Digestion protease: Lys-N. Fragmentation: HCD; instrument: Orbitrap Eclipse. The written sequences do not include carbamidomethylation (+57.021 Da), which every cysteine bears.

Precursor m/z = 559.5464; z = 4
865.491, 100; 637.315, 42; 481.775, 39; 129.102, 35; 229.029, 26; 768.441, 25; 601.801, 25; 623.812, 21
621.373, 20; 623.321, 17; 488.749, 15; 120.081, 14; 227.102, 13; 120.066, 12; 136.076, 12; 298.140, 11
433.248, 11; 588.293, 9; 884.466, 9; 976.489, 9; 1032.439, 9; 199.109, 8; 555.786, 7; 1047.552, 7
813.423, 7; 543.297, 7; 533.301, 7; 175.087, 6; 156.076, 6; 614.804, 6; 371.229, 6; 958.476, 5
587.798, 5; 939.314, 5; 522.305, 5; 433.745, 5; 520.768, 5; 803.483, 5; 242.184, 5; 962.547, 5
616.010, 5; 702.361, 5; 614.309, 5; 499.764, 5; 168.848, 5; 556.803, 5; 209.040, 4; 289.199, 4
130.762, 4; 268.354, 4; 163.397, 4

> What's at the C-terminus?
Threonine [T].

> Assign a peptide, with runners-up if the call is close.
* KIECGPKYPEAPPFVRFVT (near certain, 99%)

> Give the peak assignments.
120.07 y1; 522.31 y4; 621.37 y5; 768.44 y6; 865.49 y7; 433.25 y7^2; 962.55 y8; 481.78 y8^2; 242.18 b2; 371.23 b3; 813.42 b7; 976.49 b8; 488.75 b8^2; 601.80 b10^2; 637.32 b11^2; 958.48 b8-18; 199.11 PE-28 internal; 227.10 PE internal; 298.14 PEA internal; 120.08 immonium F; 136.08 immonium Y

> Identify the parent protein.
Ubiquitin-conjugating enzyme E2 variant 1 (UBE2V1, Q13404), residues 68 to 86.

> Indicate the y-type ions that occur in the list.
y1, y4, y5, y6, y7 and y8.

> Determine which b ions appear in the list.
b2, b3, b7, b8, b10 and b11.